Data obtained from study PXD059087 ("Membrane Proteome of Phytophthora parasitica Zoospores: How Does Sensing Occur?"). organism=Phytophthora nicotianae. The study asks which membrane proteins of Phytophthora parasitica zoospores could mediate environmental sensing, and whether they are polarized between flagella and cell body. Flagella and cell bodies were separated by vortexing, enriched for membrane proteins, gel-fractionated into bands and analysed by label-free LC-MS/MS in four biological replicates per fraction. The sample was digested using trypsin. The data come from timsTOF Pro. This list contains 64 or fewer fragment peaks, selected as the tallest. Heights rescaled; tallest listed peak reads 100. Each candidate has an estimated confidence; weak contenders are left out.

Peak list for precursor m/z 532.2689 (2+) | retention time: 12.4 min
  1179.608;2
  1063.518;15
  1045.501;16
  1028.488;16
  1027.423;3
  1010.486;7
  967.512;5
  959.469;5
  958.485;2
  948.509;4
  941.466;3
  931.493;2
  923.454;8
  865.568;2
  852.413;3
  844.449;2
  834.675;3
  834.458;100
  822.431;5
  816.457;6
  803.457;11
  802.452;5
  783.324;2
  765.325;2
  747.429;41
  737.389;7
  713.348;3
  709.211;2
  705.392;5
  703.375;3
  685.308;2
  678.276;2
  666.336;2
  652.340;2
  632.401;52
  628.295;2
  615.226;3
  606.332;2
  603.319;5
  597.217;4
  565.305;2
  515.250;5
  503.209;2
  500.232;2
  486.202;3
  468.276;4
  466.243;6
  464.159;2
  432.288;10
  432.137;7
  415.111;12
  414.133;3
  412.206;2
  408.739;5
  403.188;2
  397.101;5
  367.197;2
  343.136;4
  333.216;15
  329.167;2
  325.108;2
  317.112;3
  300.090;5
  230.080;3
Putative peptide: DNSDVTVSVK, very high, 99%
Mass error: +3.7 ppm
Explained intensity: 58%
Bond coverage: 6 of 9
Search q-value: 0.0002
Measured neutral mass: 1062.523 Da
Order not fixed by the main ion series: V5-T6, S8-K10
Annotation:
b2: 230.08
b3-NH3: 300.09
b3: 317.11
y3: 333.22
internal SDVT: 403.19
b4-H2O: 414.13
b4-NH3: 415.11
b4: 432.14
y4: 432.29
y9-NH3^2+: 466.24
b6-NH3: 615.23
y6: 632.40
y7: 747.43
y8-H2O: 816.46
y8: 834.46
y9-NH3: 931.49
y9: 948.51